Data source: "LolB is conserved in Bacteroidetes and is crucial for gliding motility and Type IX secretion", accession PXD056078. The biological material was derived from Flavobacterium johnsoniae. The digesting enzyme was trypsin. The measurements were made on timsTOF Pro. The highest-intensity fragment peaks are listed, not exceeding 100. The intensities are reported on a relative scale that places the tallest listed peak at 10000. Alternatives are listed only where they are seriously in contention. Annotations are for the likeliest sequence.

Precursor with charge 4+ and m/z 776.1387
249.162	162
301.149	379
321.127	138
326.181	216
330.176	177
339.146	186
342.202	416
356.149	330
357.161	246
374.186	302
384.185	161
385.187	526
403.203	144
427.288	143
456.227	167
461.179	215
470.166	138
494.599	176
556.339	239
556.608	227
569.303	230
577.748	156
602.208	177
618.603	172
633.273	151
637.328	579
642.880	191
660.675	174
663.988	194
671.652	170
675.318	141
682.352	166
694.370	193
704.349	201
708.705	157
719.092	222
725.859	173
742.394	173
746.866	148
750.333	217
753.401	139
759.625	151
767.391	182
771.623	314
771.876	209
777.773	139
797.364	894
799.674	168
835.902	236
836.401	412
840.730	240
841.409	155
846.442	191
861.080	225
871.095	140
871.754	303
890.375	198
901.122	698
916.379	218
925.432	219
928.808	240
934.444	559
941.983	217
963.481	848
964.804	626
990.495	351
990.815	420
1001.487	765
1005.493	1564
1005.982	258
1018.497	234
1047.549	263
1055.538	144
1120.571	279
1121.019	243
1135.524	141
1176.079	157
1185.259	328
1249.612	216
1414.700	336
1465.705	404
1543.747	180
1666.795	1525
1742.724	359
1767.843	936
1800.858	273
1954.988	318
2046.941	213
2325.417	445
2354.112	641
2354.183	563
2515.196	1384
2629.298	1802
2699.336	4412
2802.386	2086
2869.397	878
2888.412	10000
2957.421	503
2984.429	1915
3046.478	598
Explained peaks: y5 = 637.328; y6 +C[Carbamidomethyl] = 797.364; y13^2 = 835.902; y16^2 +PIE = 1005.493; y21 = 2629.298; y24 +STA = 2888.412; y24^3 = 963.481; y25^3 +N = 1001.487; b3 +VNS = 301.149; b15^2 = 846.442; y9-H2O = 1135.524; y10-NH3^2 = 633.273; y20-H2O^2 = 1249.612; y25-H2O = 2984.429; b4-H2O = 384.185; b6-NH3 = 569.303; b13-NH3 = 1414.700; prec-H2O^4 = 771.623; prec-NH3^4 = 771.876; y13^2+i = 836.401
Best candidate: VNSTAIYNTKPIEPYKEENIC[Carbamidomethyl]FTQNK
Conf.: 90%
Mods: carbamidomethylation on C21
Monoisotopic mass: 3100.5176 Da
Mass error: +2.6 ppm
Matched intensity: 41%
Backbone bonds with an ion: 9 of 25
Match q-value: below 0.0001